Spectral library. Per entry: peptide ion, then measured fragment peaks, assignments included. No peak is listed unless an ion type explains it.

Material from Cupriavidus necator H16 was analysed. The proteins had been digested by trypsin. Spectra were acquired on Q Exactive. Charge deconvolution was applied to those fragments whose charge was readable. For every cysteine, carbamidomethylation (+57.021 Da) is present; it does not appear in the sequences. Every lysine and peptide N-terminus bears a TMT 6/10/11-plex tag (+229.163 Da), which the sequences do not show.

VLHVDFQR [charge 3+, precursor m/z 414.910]
101.072 3 immonium Q
110.072 100 immonium H
112.088 2 immonium R-NH3
120.082 9 immonium F
158.093 3 y1-NH3
175.120 18 y1
209.141 2 internal HV-CO
215.104 1 internal VD
230.171 14 cleaved tag
235.109 5 internal DF-CO
237.136 1 internal HV
251.152 1 internal LH
263.104 2 internal DF
276.136 4 internal FQ
286.152 6 y2-NH3
301.245 13 a1
303.179 3 y2
329.240 44 b1
433.222 2 y3-NH3
442.325 66 b2
450.248 26 y3
548.248 2 y4-NH3
551.389 15 a3
565.275 27 y4
579.384 23 b3
664.343 16 y5
793.481 10 b5
801.404 4 y6
914.487 1 y7
1242.724 2 parent
Posterior probability: 0.99

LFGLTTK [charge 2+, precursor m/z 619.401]
120.081 2 immonium F
230.171 46 cleaved tag
315.261 12 a1
343.256 18 b1
376.277 12 y1
462.329 2 a2
477.324 7 y2
490.324 8 b2
547.346 8 b3
578.372 9 y3
632.435 3 a4
660.430 6 b4
691.457 3 y4
748.477 10 y5
761.477 4 b5
844.515 1 b6-H2O
862.525 2 b6
895.546 16 y6
1237.794 100 parent
Posterior probability: 0.99

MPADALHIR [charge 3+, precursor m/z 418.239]
110.072 73 immonium H
112.088 10 immonium R-NH3
158.093 14 y1-NH3
175.120 92 y1
213.136 44 y3 2+
223.157 20 internal LH-CO
230.172 79 cleaved tag
251.152 23 internal LH
271.178 8 y2-NH3
284.126 9 internal PAD
288.205 45 y2
322.189 6 internal ALH
333.217 18 a1
361.212 100 b1
408.237 13 y3-NH3
425.264 74 y3
501.308 7 a3
529.302 18 b3
538.348 31 y4
609.385 21 y5
644.329 93 b4
715.367 28 b5
724.412 16 y6
795.449 5 y7
828.450 6 b6
Posterior probability: 0.99

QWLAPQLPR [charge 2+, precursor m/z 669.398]
101.072 10 immonium Q
112.088 7 immonium R-NH3
158.093 6 y1-NH3
159.093 10 immonium W
175.120 20 y1
230.172 82 cleaved tag
255.147 22 y2-NH3
272.173 14 y2
330.236 14 a1
339.205 10 internal PQL
358.231 27 b1
368.231 4 y3-NH3
385.258 6 y3
516.310 5 a2
593.342 5 y5-NH3
610.370 14 y5
681.407 12 y6
728.432 36 b4
794.490 11 y7
925.547 5 a6
953.544 11 b6
980.571 22 y8
1337.798 100 parent
Posterior probability: 0.99